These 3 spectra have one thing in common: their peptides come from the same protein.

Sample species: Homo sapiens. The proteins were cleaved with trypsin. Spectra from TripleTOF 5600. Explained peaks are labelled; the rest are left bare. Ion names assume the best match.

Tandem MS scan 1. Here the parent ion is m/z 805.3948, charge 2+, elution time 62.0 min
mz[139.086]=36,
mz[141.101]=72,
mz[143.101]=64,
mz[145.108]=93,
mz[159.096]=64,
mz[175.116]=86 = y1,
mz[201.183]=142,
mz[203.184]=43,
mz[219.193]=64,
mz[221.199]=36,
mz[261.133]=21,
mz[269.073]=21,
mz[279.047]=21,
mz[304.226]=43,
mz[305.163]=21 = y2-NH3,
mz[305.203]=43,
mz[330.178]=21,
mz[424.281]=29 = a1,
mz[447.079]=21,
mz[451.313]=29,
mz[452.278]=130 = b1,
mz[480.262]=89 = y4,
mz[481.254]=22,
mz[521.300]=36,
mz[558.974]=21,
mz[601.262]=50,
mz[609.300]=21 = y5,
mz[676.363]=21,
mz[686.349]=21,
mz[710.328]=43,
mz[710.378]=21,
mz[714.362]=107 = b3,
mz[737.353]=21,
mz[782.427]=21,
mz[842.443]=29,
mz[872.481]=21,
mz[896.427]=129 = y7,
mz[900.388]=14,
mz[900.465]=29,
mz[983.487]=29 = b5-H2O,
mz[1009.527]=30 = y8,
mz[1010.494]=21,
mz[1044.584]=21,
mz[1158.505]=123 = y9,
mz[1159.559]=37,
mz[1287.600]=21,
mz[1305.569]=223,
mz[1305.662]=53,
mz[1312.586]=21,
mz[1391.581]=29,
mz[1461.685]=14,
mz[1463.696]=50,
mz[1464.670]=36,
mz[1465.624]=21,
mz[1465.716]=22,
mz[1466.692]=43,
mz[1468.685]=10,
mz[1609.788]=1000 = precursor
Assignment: [iTRAQ8plex]-FC[Methylthio]IWTESAFR, 0.99

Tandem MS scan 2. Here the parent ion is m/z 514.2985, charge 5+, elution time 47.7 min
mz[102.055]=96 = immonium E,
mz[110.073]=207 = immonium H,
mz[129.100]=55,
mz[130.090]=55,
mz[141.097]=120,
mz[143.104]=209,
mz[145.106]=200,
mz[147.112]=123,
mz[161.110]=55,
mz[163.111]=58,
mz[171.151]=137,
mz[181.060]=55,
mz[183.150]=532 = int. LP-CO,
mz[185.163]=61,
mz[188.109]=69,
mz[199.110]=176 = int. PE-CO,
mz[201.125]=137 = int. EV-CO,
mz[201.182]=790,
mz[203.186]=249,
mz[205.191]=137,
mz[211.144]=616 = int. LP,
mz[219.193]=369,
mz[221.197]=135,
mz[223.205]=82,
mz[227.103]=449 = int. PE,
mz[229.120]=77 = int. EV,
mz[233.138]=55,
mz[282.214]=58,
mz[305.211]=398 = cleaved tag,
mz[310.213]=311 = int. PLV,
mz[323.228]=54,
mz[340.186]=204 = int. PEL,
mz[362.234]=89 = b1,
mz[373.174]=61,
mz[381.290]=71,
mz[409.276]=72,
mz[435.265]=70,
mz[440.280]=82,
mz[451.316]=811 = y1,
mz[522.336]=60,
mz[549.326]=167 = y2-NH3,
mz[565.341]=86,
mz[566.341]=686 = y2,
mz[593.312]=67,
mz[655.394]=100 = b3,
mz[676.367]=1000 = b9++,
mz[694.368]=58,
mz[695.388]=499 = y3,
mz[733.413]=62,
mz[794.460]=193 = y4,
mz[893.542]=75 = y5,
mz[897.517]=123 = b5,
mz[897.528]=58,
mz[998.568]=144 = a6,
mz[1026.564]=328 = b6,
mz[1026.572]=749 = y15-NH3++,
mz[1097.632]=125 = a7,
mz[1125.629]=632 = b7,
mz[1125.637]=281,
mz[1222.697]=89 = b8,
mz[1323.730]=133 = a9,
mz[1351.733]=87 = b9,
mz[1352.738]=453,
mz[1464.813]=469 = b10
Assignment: [iTRAQ8plex]-GHRIEEVPELPLVVEDK[iTRAQ8plex], 0.99

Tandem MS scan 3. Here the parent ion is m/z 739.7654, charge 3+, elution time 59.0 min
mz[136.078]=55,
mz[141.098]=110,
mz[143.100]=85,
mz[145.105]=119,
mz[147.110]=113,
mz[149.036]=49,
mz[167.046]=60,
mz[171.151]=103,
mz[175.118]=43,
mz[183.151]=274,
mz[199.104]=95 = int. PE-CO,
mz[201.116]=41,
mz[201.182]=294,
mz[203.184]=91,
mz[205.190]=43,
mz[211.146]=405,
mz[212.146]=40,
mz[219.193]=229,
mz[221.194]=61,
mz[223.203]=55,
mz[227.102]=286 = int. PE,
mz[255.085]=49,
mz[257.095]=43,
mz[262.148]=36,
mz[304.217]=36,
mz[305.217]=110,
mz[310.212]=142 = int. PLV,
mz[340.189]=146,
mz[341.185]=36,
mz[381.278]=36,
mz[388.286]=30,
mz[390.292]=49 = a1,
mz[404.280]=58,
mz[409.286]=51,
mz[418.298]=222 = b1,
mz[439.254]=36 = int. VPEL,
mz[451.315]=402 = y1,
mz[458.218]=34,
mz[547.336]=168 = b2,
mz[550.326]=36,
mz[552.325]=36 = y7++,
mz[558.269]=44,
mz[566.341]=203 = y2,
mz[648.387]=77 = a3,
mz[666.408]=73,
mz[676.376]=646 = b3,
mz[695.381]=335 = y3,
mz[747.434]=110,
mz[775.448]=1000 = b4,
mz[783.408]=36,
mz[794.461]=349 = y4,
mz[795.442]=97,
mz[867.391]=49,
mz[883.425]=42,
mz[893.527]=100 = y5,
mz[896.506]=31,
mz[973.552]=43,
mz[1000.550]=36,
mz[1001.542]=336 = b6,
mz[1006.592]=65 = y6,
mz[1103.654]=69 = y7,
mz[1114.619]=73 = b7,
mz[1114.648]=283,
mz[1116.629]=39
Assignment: [iTRAQ8plex]-IEEVPELPLVVEDK[iTRAQ8plex], 0.99

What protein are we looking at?
Large ribosomal subunit protein uL4 (RPL4, P36578).

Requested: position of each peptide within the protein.
GHRIEEVPELPLVVEDK (141-157), IEEVPELPLVVEDK (144-157), FCIWTESAFR (249-258).

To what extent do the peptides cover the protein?
Out of 427 residues, 27; that is 6%.